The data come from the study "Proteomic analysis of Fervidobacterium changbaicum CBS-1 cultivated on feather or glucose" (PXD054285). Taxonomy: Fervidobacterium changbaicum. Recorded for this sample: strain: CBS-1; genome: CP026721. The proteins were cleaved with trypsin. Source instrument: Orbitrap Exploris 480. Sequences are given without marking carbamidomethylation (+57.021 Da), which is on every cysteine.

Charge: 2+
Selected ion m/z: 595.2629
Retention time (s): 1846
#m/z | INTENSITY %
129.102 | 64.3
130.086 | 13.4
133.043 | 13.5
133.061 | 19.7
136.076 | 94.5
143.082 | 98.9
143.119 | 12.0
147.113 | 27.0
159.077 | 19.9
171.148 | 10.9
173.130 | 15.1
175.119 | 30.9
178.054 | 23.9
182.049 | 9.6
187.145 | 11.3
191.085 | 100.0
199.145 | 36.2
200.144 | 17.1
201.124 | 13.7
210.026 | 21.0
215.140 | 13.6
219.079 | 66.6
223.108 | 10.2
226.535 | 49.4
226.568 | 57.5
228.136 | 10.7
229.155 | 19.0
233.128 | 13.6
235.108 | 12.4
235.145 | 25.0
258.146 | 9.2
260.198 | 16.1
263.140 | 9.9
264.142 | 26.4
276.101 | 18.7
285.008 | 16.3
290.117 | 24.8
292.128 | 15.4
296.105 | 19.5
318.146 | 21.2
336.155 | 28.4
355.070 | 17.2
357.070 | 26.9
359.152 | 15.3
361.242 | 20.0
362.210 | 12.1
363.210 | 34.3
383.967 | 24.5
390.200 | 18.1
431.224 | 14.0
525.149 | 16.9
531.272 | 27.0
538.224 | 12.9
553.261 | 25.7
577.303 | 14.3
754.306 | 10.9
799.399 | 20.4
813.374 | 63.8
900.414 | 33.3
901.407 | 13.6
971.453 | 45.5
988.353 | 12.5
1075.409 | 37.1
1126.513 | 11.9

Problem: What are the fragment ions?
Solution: 147.113 is y1 | 390.200 is y3 | 553.261 is y4 | 813.374 is y6 | 900.414 is y7 | 971.453 is y8 | 219.079 is b2 | 290.117 is b3 | 129.102 is y1-H2O | 130.086 is y1-NH3 | 258.146 is y2-H2O | 191.085 is a2 | 136.076 is imm(Y)

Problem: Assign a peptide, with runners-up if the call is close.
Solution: SMASPYYNEK (very high)

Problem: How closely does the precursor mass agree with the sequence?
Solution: Using the theoretical m/z of 595.2633, one obtains an error of -0.7 ppm.

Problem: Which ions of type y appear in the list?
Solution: y1, y3, y4, y6, y7 and y8.